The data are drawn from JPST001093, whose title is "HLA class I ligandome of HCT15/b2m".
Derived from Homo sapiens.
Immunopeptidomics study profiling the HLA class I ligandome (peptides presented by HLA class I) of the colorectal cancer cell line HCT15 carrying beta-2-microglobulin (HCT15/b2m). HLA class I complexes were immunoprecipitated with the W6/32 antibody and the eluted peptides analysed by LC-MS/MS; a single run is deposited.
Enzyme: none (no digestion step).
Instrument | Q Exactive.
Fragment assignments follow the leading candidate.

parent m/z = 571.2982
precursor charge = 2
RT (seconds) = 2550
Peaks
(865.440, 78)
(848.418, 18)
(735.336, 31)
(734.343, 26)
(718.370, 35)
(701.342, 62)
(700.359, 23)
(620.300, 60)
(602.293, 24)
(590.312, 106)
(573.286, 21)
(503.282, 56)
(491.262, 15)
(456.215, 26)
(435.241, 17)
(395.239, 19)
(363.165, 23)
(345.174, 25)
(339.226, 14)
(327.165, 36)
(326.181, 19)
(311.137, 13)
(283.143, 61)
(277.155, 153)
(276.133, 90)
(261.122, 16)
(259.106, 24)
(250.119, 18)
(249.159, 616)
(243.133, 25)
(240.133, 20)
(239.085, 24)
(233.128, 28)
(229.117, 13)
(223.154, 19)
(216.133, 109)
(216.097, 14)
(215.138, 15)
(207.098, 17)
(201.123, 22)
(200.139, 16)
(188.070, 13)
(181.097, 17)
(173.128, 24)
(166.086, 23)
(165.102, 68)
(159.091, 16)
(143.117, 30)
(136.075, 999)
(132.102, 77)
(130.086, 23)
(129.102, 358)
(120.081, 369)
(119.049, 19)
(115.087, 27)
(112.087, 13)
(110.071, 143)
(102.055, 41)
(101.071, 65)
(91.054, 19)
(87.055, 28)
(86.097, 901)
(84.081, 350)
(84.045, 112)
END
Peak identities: 132.102 y1, 503.282 y4, 590.312 y5, 718.370 y6, 865.440 y7, 277.155 b2, 229.117 y2-NH3, 573.286 y5-NH3, 700.359 y6-H2O, 701.342 y6-NH3, 848.418 y7-NH3, 249.159 a2, 216.097 int(QS), 216.133 int(SK), 276.133 int(FQ), 283.143 int(YF-CO), 311.137 int(YF), 327.165 int(SKE-H2O), 345.174 int(SKE), 363.165 int(FQS), 491.262 int(FQSK), 84.045 immonium E-H2O, 84.081 immonium K-NH3, 86.097 immonium L/I, 87.055 immonium N, 101.071 immonium Q, 102.055 immonium E, 120.081 immonium F, 136.075 immonium Y
Peptide call: LYFQSKENL
Match probability: 99%
Not ruled out: n/a
Formula: C53H80N12O16; Precursor error: +0.3 ppm; Intensity explained: 78%; Bonds covered: 5 of 8; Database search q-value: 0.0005; From protein: Alpha-catulin (CTNNAL1, Q9UBT7); Location: 310-318; Protein's organism: Homo sapiens; Precursor neutral mass: 1140.582 Da; Stretches of unproven order: L1-Y2, K6-N8